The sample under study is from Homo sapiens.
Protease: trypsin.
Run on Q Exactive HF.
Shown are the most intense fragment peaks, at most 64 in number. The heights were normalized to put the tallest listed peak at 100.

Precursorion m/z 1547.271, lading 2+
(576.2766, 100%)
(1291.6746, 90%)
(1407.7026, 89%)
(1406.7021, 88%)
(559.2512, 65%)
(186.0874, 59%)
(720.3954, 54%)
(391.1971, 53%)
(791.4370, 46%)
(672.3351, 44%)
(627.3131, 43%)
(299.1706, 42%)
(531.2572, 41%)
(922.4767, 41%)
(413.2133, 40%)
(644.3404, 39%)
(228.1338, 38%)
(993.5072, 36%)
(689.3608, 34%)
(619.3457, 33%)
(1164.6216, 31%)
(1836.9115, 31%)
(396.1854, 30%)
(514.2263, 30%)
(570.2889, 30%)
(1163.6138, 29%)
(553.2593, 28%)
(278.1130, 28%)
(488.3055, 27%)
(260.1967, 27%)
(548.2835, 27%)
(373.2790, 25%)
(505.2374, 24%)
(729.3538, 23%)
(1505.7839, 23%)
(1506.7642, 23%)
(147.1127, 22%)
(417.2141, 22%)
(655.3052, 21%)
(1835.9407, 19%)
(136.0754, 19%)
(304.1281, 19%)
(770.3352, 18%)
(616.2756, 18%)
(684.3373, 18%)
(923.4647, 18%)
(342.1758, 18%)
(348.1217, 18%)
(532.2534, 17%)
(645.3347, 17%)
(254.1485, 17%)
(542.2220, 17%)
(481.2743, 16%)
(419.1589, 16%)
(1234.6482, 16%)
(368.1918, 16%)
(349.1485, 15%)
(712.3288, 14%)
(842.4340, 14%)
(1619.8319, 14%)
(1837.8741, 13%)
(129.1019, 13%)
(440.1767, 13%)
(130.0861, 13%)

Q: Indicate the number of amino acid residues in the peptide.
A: It has 30 residues.

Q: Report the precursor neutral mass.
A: 3092.527 Da, where the mass equals 2 times (m/z − 1.00728).

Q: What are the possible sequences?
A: ANLNYIGLDGNIGC(+57.02)LVN(+0.98)GAGLAMATMDIIK (0.98)

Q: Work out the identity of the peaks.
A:
y1	147.1127
y2	260.1967
y3	373.2790
y4	488.3055
y5	619.3457
y6	720.3954
y7	791.4370
y8	922.4767
y9	993.5072
y11	1163.6138
y12	1234.6482
y13	1291.6746
y14	1406.7021
y15	1505.7839
b2	186.0874
b3	299.1706
b4	413.2133
b5	576.2766
b6	689.3608
y1-H2O	129.1019
y1-NH3	130.0861
b4-NH3	396.1854
b5-NH3	559.2512
b6-NH3	672.3351
b7-NH3	729.3538
b8-NH3	842.4340
a5	548.2835
internal-NL	228.1338
internal-NY	278.1130
internal-NLN	342.1758
internal-TMD	348.1217
internal-LNY	391.1971
internal-ATMD	419.1589
internal-NLNY	505.2374
immonium Y	136.0754
y11 iso1	1164.6216
y14 iso1	1407.7026